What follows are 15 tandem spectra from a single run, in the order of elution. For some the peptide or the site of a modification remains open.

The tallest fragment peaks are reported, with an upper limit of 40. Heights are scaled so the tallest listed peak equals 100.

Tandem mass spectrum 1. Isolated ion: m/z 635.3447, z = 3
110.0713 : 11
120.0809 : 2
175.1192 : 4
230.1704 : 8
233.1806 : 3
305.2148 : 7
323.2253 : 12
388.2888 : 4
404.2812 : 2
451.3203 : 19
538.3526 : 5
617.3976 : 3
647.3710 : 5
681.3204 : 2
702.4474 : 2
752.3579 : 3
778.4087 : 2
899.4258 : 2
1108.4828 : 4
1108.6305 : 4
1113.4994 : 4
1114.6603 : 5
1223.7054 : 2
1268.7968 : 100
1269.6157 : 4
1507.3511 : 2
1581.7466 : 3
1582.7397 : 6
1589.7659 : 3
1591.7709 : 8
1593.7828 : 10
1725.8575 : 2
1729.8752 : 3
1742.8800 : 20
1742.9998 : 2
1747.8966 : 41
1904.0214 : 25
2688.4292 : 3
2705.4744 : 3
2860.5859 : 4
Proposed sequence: [TMTpro]-C[Carbamidomethyl]SEAFVRDPSK[TMTpro]
Confidence: probable
PTMs: a TMTpro tag on the N-terminus, carbamidomethylation on C1 and a TMTpro tag on K11
Molecular formula: C70[13C]14H136N18[15N]4O25S
Theoretical neutral mass: 1903.0119 Da
Precursor mass error: +0.2 ppm
Bond coverage: 6 of 10
Species: Rattus norvegicus
Explained peaks: y1 +K[TMTpro] at 451.3203, y2 +S at 538.3526, y8 at 1223.7054, b3 +[TMTpro]-C[Carbamidomethyl]SE at 681.3204, b4 +A at 752.3579, b5 +F at 899.4258, b8 +VRD at 1269.6157, y3-18 at 617.3976, parent at 1904.0214, immonium F at 120.0809, intact tag at 305.2148

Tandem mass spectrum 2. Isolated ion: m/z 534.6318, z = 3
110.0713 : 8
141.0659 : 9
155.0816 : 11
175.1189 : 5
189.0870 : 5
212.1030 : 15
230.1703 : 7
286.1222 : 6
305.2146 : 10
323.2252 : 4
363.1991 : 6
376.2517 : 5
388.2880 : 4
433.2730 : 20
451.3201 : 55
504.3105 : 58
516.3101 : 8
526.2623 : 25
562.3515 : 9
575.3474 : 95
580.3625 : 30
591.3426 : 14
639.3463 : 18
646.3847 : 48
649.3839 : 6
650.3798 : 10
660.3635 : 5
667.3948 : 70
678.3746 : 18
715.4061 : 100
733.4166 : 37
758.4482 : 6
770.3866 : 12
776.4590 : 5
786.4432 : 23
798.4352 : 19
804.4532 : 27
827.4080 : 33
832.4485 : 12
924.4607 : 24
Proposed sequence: [TMTpro]-AGAAASAMSEK[TMTpro]
Confidence: confident
PTMs: a TMTpro tag on the N-terminus and a TMTpro tag on K11
Molecular formula: C55[13C]14H118N14[15N]4O22S
Theoretical neutral mass: 1600.8740 Da
Precursor mass error: -0.3 ppm
Bond coverage: 10 of 10
Explained peaks: y1 +K[TMTpro] at 451.3201, y2 +E at 580.3625, y3 +S at 667.3948, y4 +M at 798.4352, b1 +[TMTpro]-A at 376.2517, b2 +G at 433.2730, b3 +A at 504.3105, b4 +A at 575.3474, b5 +A at 646.3847, b6 +S at 733.4166, b7 +A at 804.4532, y2-18 at 562.3515, y3-18 at 649.3839, b6-18 at 715.4061, b7-18 at 786.4432, a7 at 776.4590, intact tag at 305.2146

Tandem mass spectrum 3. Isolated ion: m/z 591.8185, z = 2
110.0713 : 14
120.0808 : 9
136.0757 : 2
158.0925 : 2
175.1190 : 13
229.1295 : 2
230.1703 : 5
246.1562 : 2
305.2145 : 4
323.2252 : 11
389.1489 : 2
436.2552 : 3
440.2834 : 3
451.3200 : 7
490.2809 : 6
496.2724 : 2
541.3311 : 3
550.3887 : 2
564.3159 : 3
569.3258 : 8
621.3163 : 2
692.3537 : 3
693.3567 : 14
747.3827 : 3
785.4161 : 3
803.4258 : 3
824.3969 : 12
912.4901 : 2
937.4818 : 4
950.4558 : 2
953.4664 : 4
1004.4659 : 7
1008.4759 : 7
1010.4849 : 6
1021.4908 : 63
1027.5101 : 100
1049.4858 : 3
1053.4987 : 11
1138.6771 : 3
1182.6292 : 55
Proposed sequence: [TMTpro]-MQEMIAR
Confidence: confident
PTMs: a TMTpro tag on the N-terminus
Molecular formula: C43[13C]7H88N12[15N]2O14S2
Theoretical neutral mass: 1181.6221 Da
Precursor mass error: +0.3 ppm
Bond coverage: 6 of 6
Species: Rattus norvegicus
Explained peaks: y1 +R at 175.1190, y2 +A at 246.1562, y4 +MI at 490.2809, y6 +QE at 747.3827, b1 +[TMTpro]-M at 436.2552, b2 +Q at 564.3159, b3 +E at 693.3567, b4 +M at 824.3969, b5 +I at 937.4818, y1-17 at 158.0925, y2-17 at 229.1295, parent at 1182.6292, intact tag at 305.2145

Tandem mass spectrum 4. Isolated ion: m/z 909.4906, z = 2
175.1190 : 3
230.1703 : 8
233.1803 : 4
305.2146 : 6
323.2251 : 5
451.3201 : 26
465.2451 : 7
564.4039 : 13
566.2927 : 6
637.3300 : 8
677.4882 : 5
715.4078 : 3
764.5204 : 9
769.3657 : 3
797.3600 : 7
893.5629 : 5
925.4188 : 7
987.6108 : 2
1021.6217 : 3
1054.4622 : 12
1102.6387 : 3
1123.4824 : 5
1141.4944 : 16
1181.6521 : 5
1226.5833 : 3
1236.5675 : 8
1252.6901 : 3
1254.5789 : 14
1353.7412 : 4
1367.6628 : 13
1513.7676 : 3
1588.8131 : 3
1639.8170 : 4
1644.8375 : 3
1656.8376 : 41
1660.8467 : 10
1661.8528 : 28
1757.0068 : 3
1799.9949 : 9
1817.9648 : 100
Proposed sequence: [TMTpro]-C[Carbamidomethyl]TAC[Carbamidomethyl]QESIIK[TMTpro]
Confidence: confident
PTMs: a TMTpro tag on the N-terminus, carbamidomethylation on C1, carbamidomethylation on C4 and a TMTpro tag on K10
Molecular formula: C64[13C]14H134N16[15N]4O24S2
Theoretical neutral mass: 1816.9672 Da
Precursor mass error: -0.3 ppm
Bond coverage: 9 of 9
Species: Rattus norvegicus
Explained peaks: y1 +K[TMTpro] at 451.3201, y2 +I at 564.4039, y3 +I at 677.4882, y4 +S at 764.5204, y5 +E at 893.5629, y6 +Q at 1021.6217, y7 +C[Carbamidomethyl] at 1181.6521, y8 +A at 1252.6901, y9 +T at 1353.7412, b1 +[TMTpro]-C[Carbamidomethyl] at 465.2451, b2 +T at 566.2927, b3 +A at 637.3300, b4 +C[Carbamidomethyl] at 797.3600, b5 +Q at 925.4188, b6 +E at 1054.4622, b7 +S at 1141.4944, b8 +I at 1254.5789, b9 +I at 1367.6628, b7-18 at 1123.4824, b8-18 at 1236.5675, a4 at 769.3657, a8 at 1226.5833, parent at 1817.9648, intact tag at 305.2146

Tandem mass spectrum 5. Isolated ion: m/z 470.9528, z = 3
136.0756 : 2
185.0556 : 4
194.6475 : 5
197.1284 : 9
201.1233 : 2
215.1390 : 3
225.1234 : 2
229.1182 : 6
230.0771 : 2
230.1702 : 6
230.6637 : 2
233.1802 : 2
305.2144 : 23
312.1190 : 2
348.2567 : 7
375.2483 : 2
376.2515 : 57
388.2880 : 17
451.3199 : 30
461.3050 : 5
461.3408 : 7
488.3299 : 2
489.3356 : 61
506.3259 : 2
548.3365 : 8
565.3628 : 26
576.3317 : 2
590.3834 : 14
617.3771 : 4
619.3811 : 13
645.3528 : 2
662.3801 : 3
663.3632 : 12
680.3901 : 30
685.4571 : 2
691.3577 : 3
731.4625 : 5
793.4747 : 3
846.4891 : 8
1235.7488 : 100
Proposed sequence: [TMTpro]-AIEIDNK[TMTpro]
Confidence: confident
PTMs: a TMTpro tag on the N-terminus and a TMTpro tag on K7
Molecular formula: C50[13C]14H109N11[15N]4O19
Theoretical neutral mass: 1409.8375 Da
Precursor mass error: -0.7 ppm
Bond coverage: 6 of 6
Species: Rattus norvegicus
Explained peaks: y1 +K[TMTpro] at 451.3199, y2 +N at 565.3628, y3 +D at 680.3901, y4 +I at 793.4747, b1 +[TMTpro]-A at 376.2515, b2 +I at 489.3356, b4 +EI at 731.4625, b5 +D at 846.4891, y2-17 at 548.3365, y3-18 at 662.3801, y3-17 at 663.3632, a1 at 348.2567, a2 at 461.3408, a3 at 590.3834, int(ID-28) at 201.1233, int(ID) at 229.1182, int(DN) at 230.0771, intact tag at 305.2144

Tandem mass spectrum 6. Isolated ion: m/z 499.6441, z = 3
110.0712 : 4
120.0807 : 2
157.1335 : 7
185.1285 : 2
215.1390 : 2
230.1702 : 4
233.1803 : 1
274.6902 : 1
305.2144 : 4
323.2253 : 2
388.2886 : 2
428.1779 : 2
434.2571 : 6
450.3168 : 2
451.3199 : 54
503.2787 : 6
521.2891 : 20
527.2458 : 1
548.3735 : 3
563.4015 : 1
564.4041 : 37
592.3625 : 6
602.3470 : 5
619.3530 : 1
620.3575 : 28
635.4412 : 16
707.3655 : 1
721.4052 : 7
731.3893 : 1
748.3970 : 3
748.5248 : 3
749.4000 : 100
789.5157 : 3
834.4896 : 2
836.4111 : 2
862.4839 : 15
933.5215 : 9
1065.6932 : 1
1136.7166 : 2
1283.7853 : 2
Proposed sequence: [TMTpro]-ESVELALK[TMTpro]
Confidence: confident
PTMs: a TMTpro tag on the N-terminus and a TMTpro tag on K8
Molecular formula: C55[13C]14H119N11[15N]4O20
Theoretical neutral mass: 1495.9107 Da
Precursor mass error: -0.1 ppm
Bond coverage: 7 of 7
Species: Rattus norvegicus
Explained peaks: y1 +K[TMTpro] at 451.3199, y2 +L at 564.4041, y3 +A at 635.4412, y4 +L at 748.5248, b1 +[TMTpro]-E at 434.2571, b2 +S at 521.2891, b3 +V at 620.3575, b4 +E at 749.4000, b5 +L at 862.4839, b6 +A at 933.5215, b2-18 at 503.2787, b3-18 at 602.3470, b4-18 at 731.3893, a3 at 592.3625, a4 at 721.4052, a5 at 834.4896, int(LA-28) at 157.1335, int(LA) at 185.1285, intact tag at 305.2144

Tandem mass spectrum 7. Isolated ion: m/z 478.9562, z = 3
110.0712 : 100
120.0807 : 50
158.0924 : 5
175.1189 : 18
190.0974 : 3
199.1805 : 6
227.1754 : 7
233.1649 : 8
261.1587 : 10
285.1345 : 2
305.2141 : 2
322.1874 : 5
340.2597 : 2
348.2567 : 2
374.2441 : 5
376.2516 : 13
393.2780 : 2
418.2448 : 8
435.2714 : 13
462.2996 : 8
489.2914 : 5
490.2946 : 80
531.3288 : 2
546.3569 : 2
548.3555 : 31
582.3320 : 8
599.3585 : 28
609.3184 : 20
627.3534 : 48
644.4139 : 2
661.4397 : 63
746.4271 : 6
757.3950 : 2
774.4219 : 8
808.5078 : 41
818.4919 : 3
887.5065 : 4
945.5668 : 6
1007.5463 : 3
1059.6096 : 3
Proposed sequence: [TMTpro]-ANHFLILFR
Confidence: confident
PTMs: a TMTpro tag on the N-terminus
Molecular formula: C63[13C]7H108N16[15N]2O14
Theoretical neutral mass: 1433.8468 Da
Precursor mass error: -0.0 ppm
Bond coverage: 8 of 8
Species: Rattus norvegicus
Explained peaks: y1 +R at 175.1189, y2 +F at 322.1874, y3 +L at 435.2714, y4 +I at 548.3555, y5 +L at 661.4397, y6 +F at 808.5078, y7 +H at 945.5668, y8 +N at 1059.6096, b1 +[TMTpro]-A at 376.2516, b2 +N at 490.2946, b3 +H at 627.3534, b4 +F at 774.4219, b5 +L at 887.5065, y1-17 at 158.0924, y3-17 at 418.2448, y4-17 at 531.3288, y5-17 at 644.4139, b4-17 at 757.3950, a1 at 348.2567, a2 at 462.2996, a3 at 599.3585, a4 at 746.4271, int(LI-28) at 199.1805, int(LI) at 227.1754, int(FL-28) at 233.1649, int(FL) at 261.1587, int(HF) at 285.1345, int(LIL) at 340.2597, int(FLI) at 374.2441, immonium H at 110.0712, immonium F at 120.0807, intact tag at 305.2141

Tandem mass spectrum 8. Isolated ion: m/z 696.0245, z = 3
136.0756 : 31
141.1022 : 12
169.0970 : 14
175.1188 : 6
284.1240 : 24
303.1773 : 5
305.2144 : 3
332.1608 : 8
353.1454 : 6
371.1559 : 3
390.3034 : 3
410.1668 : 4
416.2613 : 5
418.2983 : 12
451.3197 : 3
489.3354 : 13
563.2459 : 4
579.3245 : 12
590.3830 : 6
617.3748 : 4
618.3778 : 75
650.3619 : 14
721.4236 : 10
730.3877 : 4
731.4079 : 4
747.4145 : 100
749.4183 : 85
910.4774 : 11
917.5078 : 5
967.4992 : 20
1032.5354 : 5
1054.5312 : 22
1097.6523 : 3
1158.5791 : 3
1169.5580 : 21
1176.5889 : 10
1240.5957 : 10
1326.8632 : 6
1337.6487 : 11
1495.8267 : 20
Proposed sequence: [TMTpro]-LAEMPADSGYPAYLGAR
Confidence: confident
PTMs: a TMTpro tag on the N-terminus
Molecular formula: C87[13C]7H145N21[15N]2O28S
Theoretical neutral mass: 2085.0526 Da
Precursor mass error: -0.4 ppm
Bond coverage: 15 of 16
Species: Rattus norvegicus
Explained peaks: y1 +R at 175.1188, y3 +GA at 303.1773, y4 +L at 416.2613, y5 +Y at 579.3245, y6 +A at 650.3619, y7 +P at 747.4145, y8 +Y at 910.4774, y9 +G at 967.4992, y10 +S at 1054.5312, y11 +D at 1169.5580, y12 +A at 1240.5957, y13 +P at 1337.6487, b1 +[TMTpro]-L at 418.2983, b2 +A at 489.3354, b3 +E at 618.3778, b4 +M at 749.4183, b6 +PA at 917.5078, b7 +D at 1032.5354, b9 +SG at 1176.5889, y7-17 at 730.3877, b4-18 at 731.4079, b9-18 at 1158.5791, a1 at 390.3034, a3 at 590.3830, a4 at 721.4236, int(PA-28) at 141.1022, int(PA) at 169.0970, int(PAD) at 284.1240, int(YPA) at 332.1608, int(PADS) at 371.1559, immonium Y at 136.0756, intact tag at 305.2144

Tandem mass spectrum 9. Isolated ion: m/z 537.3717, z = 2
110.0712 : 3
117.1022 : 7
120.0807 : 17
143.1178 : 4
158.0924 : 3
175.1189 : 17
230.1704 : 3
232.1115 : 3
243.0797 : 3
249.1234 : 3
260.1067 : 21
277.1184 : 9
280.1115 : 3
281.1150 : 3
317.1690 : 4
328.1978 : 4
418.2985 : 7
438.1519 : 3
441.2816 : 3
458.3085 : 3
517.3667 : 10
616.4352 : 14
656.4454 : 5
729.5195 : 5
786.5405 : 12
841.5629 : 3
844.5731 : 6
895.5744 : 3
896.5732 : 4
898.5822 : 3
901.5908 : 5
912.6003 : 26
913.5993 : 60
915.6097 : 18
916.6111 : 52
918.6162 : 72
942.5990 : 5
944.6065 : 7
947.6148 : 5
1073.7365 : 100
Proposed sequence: [TMTpro]-LVVLGIR
Confidence: probable
PTMs: a TMTpro tag on the N-terminus
Molecular formula: C44[13C]7H93N11[15N]2O11
Theoretical neutral mass: 1072.7293 Da
Precursor mass error: -0.4 ppm
Bond coverage: 6 of 6
Explained peaks: y1 +R at 175.1189, y4 +LGI at 458.3085, y6 +VV at 656.4454, b1 +[TMTpro]-L at 418.2985, b2 +V at 517.3667, b3 +V at 616.4352, b4 +L at 729.5195, b5 +G at 786.5405, y1-17 at 158.0924, y3-17 at 328.1978, y4-17 at 441.2816, parent at 1073.7365

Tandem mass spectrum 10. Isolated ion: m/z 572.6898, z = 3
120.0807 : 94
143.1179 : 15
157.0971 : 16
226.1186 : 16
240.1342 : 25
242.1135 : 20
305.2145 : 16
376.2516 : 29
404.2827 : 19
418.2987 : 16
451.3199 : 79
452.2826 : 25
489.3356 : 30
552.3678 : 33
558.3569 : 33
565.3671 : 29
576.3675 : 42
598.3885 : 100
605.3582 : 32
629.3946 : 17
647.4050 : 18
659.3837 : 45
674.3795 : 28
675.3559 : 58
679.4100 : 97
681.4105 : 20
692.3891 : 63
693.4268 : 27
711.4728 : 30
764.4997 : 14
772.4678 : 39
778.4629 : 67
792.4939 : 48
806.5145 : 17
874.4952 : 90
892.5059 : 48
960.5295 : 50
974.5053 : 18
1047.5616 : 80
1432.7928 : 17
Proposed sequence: [TMTpro]-VSNSLSLLFK[TMTpro]
Confidence: confident
PTMs: a TMTpro tag on the N-terminus and a TMTpro tag on K10
Molecular formula: C67[13C]14H136N14[15N]4O21
Theoretical neutral mass: 1715.0479 Da
Precursor mass error: -0.2 ppm
Bond coverage: 7 of 9
Species: Rattus norvegicus
Explained peaks: y1 +K[TMTpro] at 451.3199, y2 +F at 598.3885, y3 +L at 711.4728, b1 +[TMTpro]-V at 404.2827, b3 +SN at 605.3582, b4 +S at 692.3891, b6 +LS at 892.5059, b4-18 at 674.3795, b6-18 at 874.4952, immonium F at 120.0807, intact tag at 305.2145

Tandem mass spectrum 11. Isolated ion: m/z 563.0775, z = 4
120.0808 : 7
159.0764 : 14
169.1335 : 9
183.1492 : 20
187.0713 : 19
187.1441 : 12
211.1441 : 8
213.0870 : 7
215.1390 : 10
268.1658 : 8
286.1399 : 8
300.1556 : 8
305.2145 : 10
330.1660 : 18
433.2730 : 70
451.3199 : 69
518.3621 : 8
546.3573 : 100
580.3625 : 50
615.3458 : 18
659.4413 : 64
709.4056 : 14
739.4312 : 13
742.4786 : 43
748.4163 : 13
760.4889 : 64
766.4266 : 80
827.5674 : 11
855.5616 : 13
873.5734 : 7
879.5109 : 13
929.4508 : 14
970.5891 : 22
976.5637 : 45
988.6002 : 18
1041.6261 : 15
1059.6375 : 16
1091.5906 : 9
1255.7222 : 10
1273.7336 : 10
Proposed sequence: [TMTpro]-QLLTLDAVDPLGEEK[TMTpro]
Confidence: confident
PTMs: a TMTpro tag on the N-terminus and a TMTpro tag on K15
Molecular formula: C88[13C]14H171N19[15N]4O32
Theoretical neutral mass: 2248.2812 Da
Precursor mass error: -0.1 ppm
Bond coverage: 14 of 14
Species: Rattus norvegicus
Explained peaks: y1 +K[TMTpro] at 451.3199, y2 +E at 580.3625, y3 +E at 709.4056, y4 +G at 766.4266, y5 +L at 879.5109, y6 +P at 976.5637, y7 +D at 1091.5906, b1 +[TMTpro]-Q at 433.2730, b2 +L at 546.3573, b3 +L at 659.4413, b4 +T at 760.4889, b5 +L at 873.5734, b6 +D at 988.6002, b7 +A at 1059.6375, b9 +VD at 1273.7336, y4-18 at 748.4163, b4-18 at 742.4786, b5-18 at 855.5616, b6-18 at 970.5891, b7-18 at 1041.6261, b9-18 at 1255.7222, a2 at 518.3621, int(DA-28) at 159.0764, int(PL-28) at 183.1492, int(DA) at 187.0713, int(LT-28) at 187.1441, int(PL) at 211.1441, int(DP) at 213.0870, int(LT) at 215.1390, int(PLG) at 268.1658, int(DAV) at 286.1399, int(LDA) at 300.1556, int(TLD) at 330.1660, intact tag at 305.2145

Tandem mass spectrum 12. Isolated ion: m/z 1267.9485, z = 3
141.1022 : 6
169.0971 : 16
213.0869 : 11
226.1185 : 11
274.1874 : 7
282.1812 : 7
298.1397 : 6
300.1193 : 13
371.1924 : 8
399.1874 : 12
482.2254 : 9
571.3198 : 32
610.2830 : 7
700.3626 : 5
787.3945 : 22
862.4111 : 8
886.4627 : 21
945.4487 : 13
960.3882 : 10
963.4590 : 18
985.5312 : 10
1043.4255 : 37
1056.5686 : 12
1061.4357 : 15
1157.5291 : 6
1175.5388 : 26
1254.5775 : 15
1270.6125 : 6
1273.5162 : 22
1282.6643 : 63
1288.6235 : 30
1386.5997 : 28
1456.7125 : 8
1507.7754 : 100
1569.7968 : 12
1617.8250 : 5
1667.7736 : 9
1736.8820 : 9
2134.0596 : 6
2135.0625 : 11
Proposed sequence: [TMTpro]-EES[Phospho]TETPDIPAIPSDVTQPQPEAVVSEPAEVR
Confidence: likely
Other candidates: [TMTpro]-EEST[Phospho]ETPDIPAIPSDVTQPQPEAVVSEPAEVR (unlikely)
Localization is not certain.
Species: Rattus norvegicus
Explained peaks, taking the likeliest candidate: y2 +VR at 274.1874, y5 +PAE at 571.3198, y6 +E at 700.3626, y7 +S at 787.3945, y8 +V at 886.4627, y9 +V at 985.5312, y10 +A at 1056.5686, y12 +PE at 1282.6643, y14 +PQ at 1507.7754, y16 +TQ at 1736.8820, y20 at 2135.0625, b5 at 960.3882, b6 +T at 1061.4357, b8 +PD at 1273.5162, b9 +I at 1386.5997, b12 +PAI at 1667.7736, y15-18 at 1617.8250, b5-98 at 862.4111, b6-98 at 963.4590, b6-18 at 1043.4255, b8-98 at 1175.5388, b9-98 at 1288.6235, b11-98 at 1456.7125, b12-98 at 1569.7968, int(PA-28) at 141.1022, int(PA) at 169.0971, int(PD) at 213.0869, int(QP) at 226.1185, int(IPA) at 282.1812, int(PEA) at 298.1397, int(PSD) at 300.1193, int(PSDV) at 399.1874

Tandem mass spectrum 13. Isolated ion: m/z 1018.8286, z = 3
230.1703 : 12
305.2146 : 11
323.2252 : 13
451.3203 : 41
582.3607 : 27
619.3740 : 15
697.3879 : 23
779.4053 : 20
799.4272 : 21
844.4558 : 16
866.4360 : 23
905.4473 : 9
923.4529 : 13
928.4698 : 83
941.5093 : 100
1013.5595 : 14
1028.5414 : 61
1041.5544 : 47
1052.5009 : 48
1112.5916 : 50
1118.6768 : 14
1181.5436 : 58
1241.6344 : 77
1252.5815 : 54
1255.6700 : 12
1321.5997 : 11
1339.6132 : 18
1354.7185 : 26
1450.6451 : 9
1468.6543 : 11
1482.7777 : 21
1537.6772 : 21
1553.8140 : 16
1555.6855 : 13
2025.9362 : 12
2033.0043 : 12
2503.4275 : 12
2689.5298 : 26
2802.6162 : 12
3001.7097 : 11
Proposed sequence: [TMTpro]-SLNC[Carbamidomethyl]SGEEASESLMNLSPFDMK[TMTpro]
Confidence: confident
PTMs: a TMTpro tag on the N-terminus, carbamidomethylation on C4 and a TMTpro tag on K22
Molecular formula: C116[13C]14H210N28[15N]4O45S3
Theoretical neutral mass: 3053.4641 Da
Precursor mass error: -0.0 ppm
Bond coverage: 17 of 21
Explained peaks: y1 +K[TMTpro] at 451.3203, y2 +M at 582.3607, y3 +D at 697.3879, y4 +F at 844.4558, y5 +P at 941.5093, y6 +S at 1028.5414, y8 +NL at 1255.6700, b3 +[TMTpro]-SLN at 619.3740, b4 +C[Carbamidomethyl] at 779.4053, b5 +S at 866.4360, b6 +G at 923.4529, b7 +E at 1052.5009, b8 +E at 1181.5436, b9 +A at 1252.5815, b10 +S at 1339.6132, b11 +E at 1468.6543, b12 +S at 1555.6855, y10-17 at 1482.7777, y14-18^2+ at 928.4698, b6-18 at 905.4473, b10-18 at 1321.5997, b11-18 at 1450.6451, b12-18 at 1537.6772, intact tag at 305.2146

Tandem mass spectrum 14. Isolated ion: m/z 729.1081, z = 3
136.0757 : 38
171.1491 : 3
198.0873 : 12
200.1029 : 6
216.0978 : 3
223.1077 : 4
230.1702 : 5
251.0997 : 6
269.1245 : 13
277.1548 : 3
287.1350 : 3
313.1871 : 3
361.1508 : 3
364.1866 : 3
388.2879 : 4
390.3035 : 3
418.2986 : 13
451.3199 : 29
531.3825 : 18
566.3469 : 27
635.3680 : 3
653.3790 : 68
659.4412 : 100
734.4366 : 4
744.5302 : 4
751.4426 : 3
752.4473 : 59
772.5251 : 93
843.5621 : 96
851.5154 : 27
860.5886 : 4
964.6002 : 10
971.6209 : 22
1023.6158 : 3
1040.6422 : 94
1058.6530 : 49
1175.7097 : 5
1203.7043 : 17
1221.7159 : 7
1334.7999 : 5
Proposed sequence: [TMTpro]-ILQIAQSYLVVSDK[TMTpro]
Confidence: confident
PTMs: a TMTpro tag on the N-terminus and a TMTpro tag on K14
Molecular formula: C88[13C]14H171N19[15N]4O28
Theoretical neutral mass: 2184.3015 Da
Precursor mass error: +0.4 ppm
Bond coverage: 13 of 13
Explained peaks: y1 +K[TMTpro] at 451.3199, y2 +D at 566.3469, y3 +S at 653.3790, y4 +V at 752.4473, y5 +V at 851.5154, y6 +L at 964.6002, b1 +[TMTpro]-I at 418.2986, b2 +L at 531.3825, b3 +Q at 659.4412, b4 +I at 772.5251, b5 +A at 843.5621, b6 +Q at 971.6209, b7 +S at 1058.6530, b8 +Y at 1221.7159, b9 +L at 1334.7999, y3-18 at 635.3680, y4-18 at 734.4366, b7-18 at 1040.6422, b8-18 at 1203.7043, a1 at 390.3035, a4 at 744.5302, int(QS-18) at 198.0873, int(AQ) at 200.1029, int(QS) at 216.0978, int(AQS-18) at 269.1245, int(YL) at 277.1548, int(AQS) at 287.1350, int(QIA) at 313.1871, int(SYL) at 364.1866, immonium Y at 136.0757

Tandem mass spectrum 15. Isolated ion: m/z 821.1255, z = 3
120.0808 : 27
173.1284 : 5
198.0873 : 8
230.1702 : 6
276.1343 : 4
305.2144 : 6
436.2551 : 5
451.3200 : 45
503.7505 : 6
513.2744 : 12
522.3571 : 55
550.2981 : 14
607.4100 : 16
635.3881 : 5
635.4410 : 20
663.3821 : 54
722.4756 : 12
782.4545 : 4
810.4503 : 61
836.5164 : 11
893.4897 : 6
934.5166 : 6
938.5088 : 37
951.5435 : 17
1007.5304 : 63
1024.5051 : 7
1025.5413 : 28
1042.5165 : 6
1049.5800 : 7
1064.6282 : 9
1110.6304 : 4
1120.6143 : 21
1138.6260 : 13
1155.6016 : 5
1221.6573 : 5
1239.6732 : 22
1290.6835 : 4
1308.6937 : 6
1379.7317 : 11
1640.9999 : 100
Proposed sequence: [TMTpro]-MNLFQSITSALDNSLAK[TMTpro]
Confidence: confident
PTMs: a TMTpro tag on the N-terminus and a TMTpro tag on K17
Molecular formula: C96[13C]14H183N23[15N]4O33S
Theoretical neutral mass: 2460.3543 Da
Precursor mass error: +0.1 ppm
Bond coverage: 15 of 16
Species: Rattus norvegicus
Explained peaks: y1 +K[TMTpro] at 451.3200, y2 +A at 522.3571, y3 +L at 635.4410, y4 +S at 722.4756, y5 +N at 836.5164, y6 +D at 951.5435, y7 +L at 1064.6282, b1 +[TMTpro]-M at 436.2551, b2 +N at 550.2981, b3 +L at 663.3821, b4 +F at 810.4503, b5 +Q at 938.5088, b6 +S at 1025.5413, b7 +I at 1138.6260, b8 +T at 1239.6732, y6-17 at 934.5166, b6-18 at 1007.5304, b7-18 at 1120.6143, b8-18 at 1221.6573, b9-18 at 1308.6937, b10-18 at 1379.7317, a3 at 635.3881, a4 at 782.4545, a7 at 1110.6304, int(FQ) at 276.1343, immonium F at 120.0808, intact tag at 305.2144

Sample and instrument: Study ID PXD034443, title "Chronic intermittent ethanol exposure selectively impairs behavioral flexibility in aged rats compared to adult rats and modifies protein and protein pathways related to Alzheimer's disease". The specimen is from Rattus norvegicus. Recorded for this sample: material: hippocampus; time: young adult (8 weeks old at start); tmt mix: ethanol gavage and water gavage rats; fraction: 1. Peptides were produced with trypsin as the protease. Note that the instrument was Q Exactive HF.